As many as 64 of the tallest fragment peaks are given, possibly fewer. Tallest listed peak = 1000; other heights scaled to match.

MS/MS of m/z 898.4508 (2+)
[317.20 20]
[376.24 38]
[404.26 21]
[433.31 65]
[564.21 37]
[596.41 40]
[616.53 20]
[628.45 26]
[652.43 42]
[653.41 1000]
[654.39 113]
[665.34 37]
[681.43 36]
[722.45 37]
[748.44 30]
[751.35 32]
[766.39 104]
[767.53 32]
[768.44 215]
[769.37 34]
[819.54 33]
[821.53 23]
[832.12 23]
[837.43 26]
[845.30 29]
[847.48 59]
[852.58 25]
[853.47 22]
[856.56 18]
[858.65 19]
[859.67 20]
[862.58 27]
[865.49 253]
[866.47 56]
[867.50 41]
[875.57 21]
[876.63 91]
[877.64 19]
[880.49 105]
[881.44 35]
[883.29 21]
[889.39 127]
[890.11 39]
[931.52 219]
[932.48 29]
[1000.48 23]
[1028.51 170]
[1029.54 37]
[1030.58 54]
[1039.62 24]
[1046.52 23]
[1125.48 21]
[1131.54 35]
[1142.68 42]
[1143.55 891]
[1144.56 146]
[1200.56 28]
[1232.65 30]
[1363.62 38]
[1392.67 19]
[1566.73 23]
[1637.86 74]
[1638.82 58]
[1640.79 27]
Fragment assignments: 433.31 (y2) | 596.41 (y3) | 653.41 (y4) | 768.44 (y5) | 931.52 (y6) | 1030.58 (y7) | 1131.54 (y8) | 1232.65 (y9) | 317.20 (b1) | 404.26 (b2) | 564.21 (b3) | 665.34 (b4) | 766.39 (b5) | 865.49 (b6) | 1028.51 (b7) | 1143.55 (b8) | 1200.56 (b9) | 1363.62 (b10) | 751.35 (y5-NH3) | 748.44 (b5-H2O) | 847.48 (b6-H2O) | 1125.48 (b8-H2O) | 837.43 (a6) | 1000.48 (a7) | 889.39 (precursor-H2O^2) | 654.39 (y4+i) | 767.53 (b5+i) | 769.37 (y5+i) | 866.47 (b6+i) | 932.48 (y6+i) | 1029.54 (b7+i) | 1144.56 (b8+i)
Hits:
  (+229.16)-SSC(+57.02)TTVYN(+0.98)GYGK(+229.16) 98%
Mods: a TMT 6/10/11-plex tag on the N-terminus, carbamidomethylation on C3, deamidation on N8 and a TMT 6/10/11-plex tag on K12; Monoisotopic mass: 1794.8864 Da; Mass error: +0.4 ppm; Bond coverage: 10 of 11; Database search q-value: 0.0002; Organism: Homo sapiens; Neutral mass: 1794.887 Da

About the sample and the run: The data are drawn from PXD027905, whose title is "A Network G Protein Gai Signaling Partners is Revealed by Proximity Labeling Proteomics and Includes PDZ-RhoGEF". Derived from Homo sapiens. Protease: trypsin. Acquired on Orbitrap Fusion with CID. Fragment m/z values are accurate only to about 0.5.